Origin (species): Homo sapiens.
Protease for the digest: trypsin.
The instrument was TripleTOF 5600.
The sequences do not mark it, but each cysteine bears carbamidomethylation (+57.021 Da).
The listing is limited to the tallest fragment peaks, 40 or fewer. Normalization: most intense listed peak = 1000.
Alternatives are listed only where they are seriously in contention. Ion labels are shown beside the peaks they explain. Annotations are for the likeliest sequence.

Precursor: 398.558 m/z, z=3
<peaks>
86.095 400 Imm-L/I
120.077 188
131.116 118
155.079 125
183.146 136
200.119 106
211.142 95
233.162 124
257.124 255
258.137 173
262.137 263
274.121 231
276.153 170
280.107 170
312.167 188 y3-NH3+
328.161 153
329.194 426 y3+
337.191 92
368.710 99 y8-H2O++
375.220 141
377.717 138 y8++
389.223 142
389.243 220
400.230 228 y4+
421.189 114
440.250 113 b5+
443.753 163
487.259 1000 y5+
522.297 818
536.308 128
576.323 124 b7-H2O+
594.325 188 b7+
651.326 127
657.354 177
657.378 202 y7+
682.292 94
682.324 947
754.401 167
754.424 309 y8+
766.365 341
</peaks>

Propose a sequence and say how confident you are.
ASAPLPGLSAPGR (99%)

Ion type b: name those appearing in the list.
b5 and b7.

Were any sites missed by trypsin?
No, none.

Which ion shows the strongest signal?
The peak at m/z 487.259 is the ion y5+, which here means the last 5 residues (SAPGR), charge 1+.

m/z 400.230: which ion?
You are looking at y4+ at m/z 400.230, which corresponds to the last 4 residues (APGR), charge 1+.